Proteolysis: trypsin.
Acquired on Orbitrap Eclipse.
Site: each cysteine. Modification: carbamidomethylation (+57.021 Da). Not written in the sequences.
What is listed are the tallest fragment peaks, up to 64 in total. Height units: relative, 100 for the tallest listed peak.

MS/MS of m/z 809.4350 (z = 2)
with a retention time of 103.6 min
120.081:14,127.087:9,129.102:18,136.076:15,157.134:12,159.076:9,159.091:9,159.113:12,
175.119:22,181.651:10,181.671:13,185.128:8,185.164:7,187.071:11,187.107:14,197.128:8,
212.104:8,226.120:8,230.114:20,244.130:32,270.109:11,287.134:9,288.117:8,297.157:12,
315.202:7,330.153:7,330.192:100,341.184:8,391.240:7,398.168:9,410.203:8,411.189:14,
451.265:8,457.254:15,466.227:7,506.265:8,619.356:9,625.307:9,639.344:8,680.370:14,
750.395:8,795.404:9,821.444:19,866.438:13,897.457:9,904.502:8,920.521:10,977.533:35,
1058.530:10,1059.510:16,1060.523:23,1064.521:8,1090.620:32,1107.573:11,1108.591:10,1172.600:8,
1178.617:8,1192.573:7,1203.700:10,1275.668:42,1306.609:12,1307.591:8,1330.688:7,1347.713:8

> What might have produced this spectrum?
1. SVGVPAGAIADAVTSFR (high, 99%)

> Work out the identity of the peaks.
immonium F = 120.08, a2 = 159.11, y1 = 175.12, b2 = 187.11, b3-H2O = 226.12, b3 = 244.13, internal-PAGA = 297.16, b8 = 639.34, y6 = 680.37, y7 = 795.40, y8 = 866.44, y11 = 1107.57, b13 = 1108.59, y12 = 1178.62, y13 = 1275.67
Probable second peptide in the scan: GETQILGVTTLDMIK [z=2] - b2 = 187.07, b3 = 288.12, y3 = 391.24, y4 = 506.27, y7 = 821.44, y9 = 977.53, y10 = 1090.62, y11 = 1203.70